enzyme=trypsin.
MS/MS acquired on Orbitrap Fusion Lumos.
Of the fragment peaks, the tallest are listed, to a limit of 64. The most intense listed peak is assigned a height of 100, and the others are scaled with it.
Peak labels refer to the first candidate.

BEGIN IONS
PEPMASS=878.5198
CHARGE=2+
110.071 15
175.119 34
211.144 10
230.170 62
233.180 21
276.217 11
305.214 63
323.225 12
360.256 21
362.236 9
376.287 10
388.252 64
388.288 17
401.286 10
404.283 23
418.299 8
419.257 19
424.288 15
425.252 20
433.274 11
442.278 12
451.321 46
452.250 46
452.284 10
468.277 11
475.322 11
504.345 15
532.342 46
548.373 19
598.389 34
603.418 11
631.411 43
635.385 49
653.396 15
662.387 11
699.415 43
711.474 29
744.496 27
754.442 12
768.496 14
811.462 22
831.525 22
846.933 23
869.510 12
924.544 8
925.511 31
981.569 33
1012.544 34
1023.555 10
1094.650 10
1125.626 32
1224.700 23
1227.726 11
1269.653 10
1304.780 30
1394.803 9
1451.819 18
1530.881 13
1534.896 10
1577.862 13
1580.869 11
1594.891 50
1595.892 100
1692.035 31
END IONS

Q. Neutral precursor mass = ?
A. 1755.025 Da, found by subtracting 1.00728 from the m/z and multiplying the difference by 2.

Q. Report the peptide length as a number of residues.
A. 15 amino acid residues.

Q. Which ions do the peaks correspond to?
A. y1 +R at 175.119; y4 +PAV at 442.278; y7 +GLS at 699.415; y9 +PE at 925.511; y10 +S at 1012.544; y11 +I at 1125.626; y12 +V at 1224.700; y14 +GL at 1394.803; b1 +(+304.21)-G at 362.236; b2 +G at 419.257; b3 +L at 532.342; b4 +V at 631.411; b5 +I at 744.496; b6 +S at 831.525; b10 at 1227.726; y4-NH3 at 425.252; a3 at 504.345; a4 at 603.418; parent-H2O²⁺ at 869.510; tag ion at 305.214

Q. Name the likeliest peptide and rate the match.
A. (+304.21)-GGLVISPEGLSPAVR
Confidence: 0.99
Alternative assignments: -